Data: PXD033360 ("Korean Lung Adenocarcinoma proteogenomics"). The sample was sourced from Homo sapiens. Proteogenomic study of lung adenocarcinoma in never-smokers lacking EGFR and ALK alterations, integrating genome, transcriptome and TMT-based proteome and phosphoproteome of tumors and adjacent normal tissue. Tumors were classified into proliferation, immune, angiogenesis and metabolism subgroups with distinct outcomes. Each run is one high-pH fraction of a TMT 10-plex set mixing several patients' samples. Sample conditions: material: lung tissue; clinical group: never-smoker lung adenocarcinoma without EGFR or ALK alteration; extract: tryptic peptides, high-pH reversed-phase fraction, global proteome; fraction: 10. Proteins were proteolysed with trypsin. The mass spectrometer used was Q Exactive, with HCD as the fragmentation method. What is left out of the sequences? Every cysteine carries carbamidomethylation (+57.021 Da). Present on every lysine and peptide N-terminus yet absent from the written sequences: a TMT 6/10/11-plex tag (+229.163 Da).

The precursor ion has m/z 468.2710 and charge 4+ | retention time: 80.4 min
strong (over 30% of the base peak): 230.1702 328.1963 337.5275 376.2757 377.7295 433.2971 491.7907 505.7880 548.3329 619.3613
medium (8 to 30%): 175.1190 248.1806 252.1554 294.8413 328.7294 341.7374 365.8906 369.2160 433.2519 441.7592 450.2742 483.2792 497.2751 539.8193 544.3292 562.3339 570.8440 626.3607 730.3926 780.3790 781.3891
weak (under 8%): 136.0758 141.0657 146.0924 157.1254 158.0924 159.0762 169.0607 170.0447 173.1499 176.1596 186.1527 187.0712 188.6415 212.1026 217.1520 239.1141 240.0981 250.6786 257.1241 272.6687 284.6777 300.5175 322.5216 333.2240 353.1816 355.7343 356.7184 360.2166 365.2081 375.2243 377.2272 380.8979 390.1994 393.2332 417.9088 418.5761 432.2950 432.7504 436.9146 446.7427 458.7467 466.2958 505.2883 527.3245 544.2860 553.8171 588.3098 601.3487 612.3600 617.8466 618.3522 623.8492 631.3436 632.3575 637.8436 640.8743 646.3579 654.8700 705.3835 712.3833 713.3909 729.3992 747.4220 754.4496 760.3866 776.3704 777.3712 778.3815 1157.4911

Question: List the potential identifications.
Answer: RRPDQQLQGEGK
Estimated confidence: 0.99

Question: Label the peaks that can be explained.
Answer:
159.08 internal GE-28
169.06 internal GE-18
187.07 internal GE
188.64 y1^2
217.15 y2^2
230.17 tag ion
252.16 b4^3
257.12 internal QQ
272.67 y3-18^2
294.84 b5^3
337.53 b6^3
365.21 y5-18^2
369.22 b4-17^2
375.22 b7^3
376.28 y1
377.73 b4^2
417.91 b8^3
432.75 b5-18^2
433.30 y2
436.91 b9^3
441.76 b5^2
497.28 b6-17^2
505.79 b6^2
544.33 y3-18
553.82 b7-17^2
562.33 y3
601.35 y4-18
617.85 b8-17^2
618.35 b8-17^2 iso1
619.36 y4
626.36 b8^2
646.36 b9-17^2
654.87 b9^2
730.39 y5-17
747.42 y5
754.45 b4

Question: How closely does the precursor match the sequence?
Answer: Theoretical m/z = 468.2719, thus error = -2.0 ppm.